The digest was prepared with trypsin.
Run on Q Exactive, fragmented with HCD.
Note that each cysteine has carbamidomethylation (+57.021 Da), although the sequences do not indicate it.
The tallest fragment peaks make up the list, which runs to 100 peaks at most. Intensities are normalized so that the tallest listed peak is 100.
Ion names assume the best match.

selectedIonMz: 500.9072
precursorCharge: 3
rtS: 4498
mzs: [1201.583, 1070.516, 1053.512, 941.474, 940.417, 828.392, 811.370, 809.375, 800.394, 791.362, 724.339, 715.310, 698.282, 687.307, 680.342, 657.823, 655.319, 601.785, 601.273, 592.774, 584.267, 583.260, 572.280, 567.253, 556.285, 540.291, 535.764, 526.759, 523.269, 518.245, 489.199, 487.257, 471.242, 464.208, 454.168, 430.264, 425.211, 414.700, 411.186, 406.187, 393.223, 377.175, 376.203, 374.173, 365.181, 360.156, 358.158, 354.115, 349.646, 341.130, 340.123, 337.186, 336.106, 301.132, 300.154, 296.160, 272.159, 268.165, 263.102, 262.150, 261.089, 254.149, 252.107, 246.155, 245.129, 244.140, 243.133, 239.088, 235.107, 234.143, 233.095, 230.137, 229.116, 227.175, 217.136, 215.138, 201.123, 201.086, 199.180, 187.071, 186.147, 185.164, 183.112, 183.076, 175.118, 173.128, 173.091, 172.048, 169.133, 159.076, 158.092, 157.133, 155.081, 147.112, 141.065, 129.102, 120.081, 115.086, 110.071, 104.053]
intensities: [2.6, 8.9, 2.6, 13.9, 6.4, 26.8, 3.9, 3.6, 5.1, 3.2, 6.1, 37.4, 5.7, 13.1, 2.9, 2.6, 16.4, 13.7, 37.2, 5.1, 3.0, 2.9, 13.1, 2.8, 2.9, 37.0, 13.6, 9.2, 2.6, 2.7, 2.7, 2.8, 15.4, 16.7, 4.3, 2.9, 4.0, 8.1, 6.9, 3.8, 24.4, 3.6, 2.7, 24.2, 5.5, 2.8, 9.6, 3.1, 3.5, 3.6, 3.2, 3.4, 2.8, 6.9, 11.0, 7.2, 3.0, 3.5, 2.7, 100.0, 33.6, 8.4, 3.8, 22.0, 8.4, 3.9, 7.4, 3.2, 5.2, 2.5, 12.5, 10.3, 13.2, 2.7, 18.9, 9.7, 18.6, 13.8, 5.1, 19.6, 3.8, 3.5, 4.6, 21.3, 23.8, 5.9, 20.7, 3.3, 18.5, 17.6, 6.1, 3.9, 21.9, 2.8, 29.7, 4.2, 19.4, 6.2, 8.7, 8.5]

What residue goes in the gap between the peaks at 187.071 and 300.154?
Delta = 113.083; match: leucine or isoleucine (L/I) (residue mass 113.084).

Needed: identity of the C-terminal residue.
It is arginine (R).

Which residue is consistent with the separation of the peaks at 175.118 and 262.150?
A residue mass of 87.032, that of serine (S), matches the observed gap of 87.032.

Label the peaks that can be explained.
175.118 is y1 +R | 262.150 is y2 +S | 377.175 is y3 +D | 464.208 is y4 +S | 715.310 is y6 +NH | 358.158 is y6++ | 828.392 is y7 +L | 414.700 is y7++ | 941.474 is y8 +L | 471.242 is y8++ | 1070.516 is y9 +E | 535.764 is y9++ | 657.823 is y11++ +IM | 187.071 is b2 +AD | 300.154 is b3 +I | 158.092 is y1-NH3 | 244.140 is y2-H2O | 583.260 is y5-H2O | 698.282 is y6-NH3 | 349.646 is y6-NH3++ | 811.370 is y7-NH3 | 406.187 is y7-NH3++ | 526.759 is y9-H2O++ | 592.774 is y10-NH3++ | 159.076 is a2 | 272.159 is a3 | 199.180 is LL-CO internal | 201.123 is DI-CO internal | 215.138 is EL-CO internal | 217.136 is IM-CO internal | 227.175 is LL internal | 229.116 is DI internal | 233.095 is ME-CO internal | 243.133 is EL internal | 245.129 is IM internal | 252.107 is NH internal | 261.089 is ME internal | 340.123 is HSD internal | 360.156 is DIM internal | 374.173 is IME internal | 454.168 is NHSD internal | 487.257 is IMEL internal | 489.199 is DIME internal | 104.053 is imm M | 110.071 is imm H

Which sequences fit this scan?
ADIMELLNHSDSR
Est. probability: 99%
Other contenders: none found

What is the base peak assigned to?
mz=262.150; ion=y2; description=the last 2 residues (SR), charge 1+

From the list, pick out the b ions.
b2 and b3.